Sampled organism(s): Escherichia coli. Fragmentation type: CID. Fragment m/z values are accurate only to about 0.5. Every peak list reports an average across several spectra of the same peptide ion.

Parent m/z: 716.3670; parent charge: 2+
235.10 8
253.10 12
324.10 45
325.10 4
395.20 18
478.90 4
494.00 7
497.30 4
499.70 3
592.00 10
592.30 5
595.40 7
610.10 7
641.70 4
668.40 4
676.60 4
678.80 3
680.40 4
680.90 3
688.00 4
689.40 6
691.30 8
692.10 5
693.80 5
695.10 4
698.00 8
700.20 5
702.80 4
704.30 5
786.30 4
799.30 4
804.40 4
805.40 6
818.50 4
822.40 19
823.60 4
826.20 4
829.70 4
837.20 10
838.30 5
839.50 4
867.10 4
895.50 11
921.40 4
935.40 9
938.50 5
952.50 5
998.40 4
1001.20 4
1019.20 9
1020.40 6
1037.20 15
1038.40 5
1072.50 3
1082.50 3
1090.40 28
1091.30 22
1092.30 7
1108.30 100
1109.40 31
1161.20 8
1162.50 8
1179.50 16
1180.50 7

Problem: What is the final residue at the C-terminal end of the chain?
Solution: That is histidine (H).

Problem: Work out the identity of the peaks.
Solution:
y2: 253.10
y3: 324.10
y4: 395.20
y5: 494.00
y8: 822.40
y9: 935.40
y10: 1082.50
b2: 235.10
b4: 497.30
b5: 610.10
b7: 837.20
b8: 938.50
b9: 1037.20
b10: 1108.30
b11: 1179.50
y7-H2O: 691.30
y8-H2O: 804.40
y8-NH3: 805.40
b5-H2O: 592.00
b8-NH3: 921.40
b10-H2O: 1090.40
b11-NH3: 1162.50
y8 13C: 823.60
b7 13C: 838.30
b10-H2O 13C: 1091.30
b10 13C: 1109.40

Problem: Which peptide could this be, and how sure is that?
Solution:
  SFDFILNTVAAPH - high, 99%